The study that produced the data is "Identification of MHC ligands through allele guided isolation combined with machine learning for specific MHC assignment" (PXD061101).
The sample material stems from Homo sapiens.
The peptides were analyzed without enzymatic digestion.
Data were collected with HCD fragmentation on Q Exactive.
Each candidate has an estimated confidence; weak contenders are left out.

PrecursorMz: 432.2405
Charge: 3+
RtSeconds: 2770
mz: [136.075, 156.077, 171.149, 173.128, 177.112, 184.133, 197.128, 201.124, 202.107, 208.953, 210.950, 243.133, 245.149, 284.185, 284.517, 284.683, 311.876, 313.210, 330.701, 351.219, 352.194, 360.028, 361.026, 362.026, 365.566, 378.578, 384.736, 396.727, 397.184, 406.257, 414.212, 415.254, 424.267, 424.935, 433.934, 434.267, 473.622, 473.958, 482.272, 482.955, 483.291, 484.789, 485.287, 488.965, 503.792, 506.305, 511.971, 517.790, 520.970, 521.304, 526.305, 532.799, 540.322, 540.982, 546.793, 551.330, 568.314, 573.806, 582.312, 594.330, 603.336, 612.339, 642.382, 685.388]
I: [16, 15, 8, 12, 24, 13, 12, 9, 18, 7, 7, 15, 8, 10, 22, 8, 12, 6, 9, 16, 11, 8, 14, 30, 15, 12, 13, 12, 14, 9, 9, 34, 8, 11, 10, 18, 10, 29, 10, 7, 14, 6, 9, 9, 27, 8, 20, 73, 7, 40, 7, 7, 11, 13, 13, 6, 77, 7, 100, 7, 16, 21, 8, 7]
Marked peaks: 582.312 is b10 2+ | 517.790 is b9 2+ | 612.339 is y10 2+ | 603.336 is y10-H2O 2+ | 243.133 is y2-H2O | 396.727 is b7 2+ | 482.272 is int. PDRL | 406.257 is b4-H2O | 424.267 is b4
Candidate sequences:
  APRVPDRLEEL - 99%
Modifications: none | Share of listed intensity explained: 25% | Bond coverage: 5 of 10 | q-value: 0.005 | Organism: Homo sapiens | Precursor neutral mass: 1293.700 Da | Order taken from the database: P2-V4, P5-R7, L8-E9